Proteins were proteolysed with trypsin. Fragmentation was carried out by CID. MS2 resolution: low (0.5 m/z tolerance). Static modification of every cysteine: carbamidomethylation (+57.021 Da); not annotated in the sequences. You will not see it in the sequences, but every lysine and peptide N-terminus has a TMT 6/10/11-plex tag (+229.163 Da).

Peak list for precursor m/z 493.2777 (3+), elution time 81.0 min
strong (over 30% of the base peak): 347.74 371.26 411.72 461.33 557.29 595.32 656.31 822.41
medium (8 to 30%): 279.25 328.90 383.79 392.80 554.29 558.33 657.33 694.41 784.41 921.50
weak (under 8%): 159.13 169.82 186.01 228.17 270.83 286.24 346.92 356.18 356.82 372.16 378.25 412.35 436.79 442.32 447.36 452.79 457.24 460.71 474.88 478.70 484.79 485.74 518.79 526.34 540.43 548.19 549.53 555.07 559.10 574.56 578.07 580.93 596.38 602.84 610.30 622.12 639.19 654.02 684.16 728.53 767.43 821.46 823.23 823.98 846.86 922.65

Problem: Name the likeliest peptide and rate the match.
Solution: FSMVQVWPVR (99%)

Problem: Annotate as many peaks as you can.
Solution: 159.13 (W immonium); 279.25 (y4^2); 328.90 (y5^2); 347.74 (b4^2); 371.26 (y3); 372.16 (y3 M+1); 383.79 (y6-H2O^2); 392.80 (y6^2); 411.72 (b5^2); 461.33 (b6^2); 554.29 (b7^2); 557.29 (y4); 558.33 (y4 M+1); 595.32 (b3); 596.38 (b3 M+1); 656.31 (y5); 657.33 (y5 M+1); 694.41 (b4); 767.43 (y6-NH3); 784.41 (y6); 822.41 (b5); 823.23 (b5 M+1); 921.50 (b6); 922.65 (b6 M+1)

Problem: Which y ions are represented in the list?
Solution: y3, y4, y5 and y6.

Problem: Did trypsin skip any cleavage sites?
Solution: No missed sites.

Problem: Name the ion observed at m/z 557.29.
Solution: Ion y4 is the peak at m/z 557.29: the last 4 residues (WPVR), charge 1+.

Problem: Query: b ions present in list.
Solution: b3, b4, b5, b6 and b7.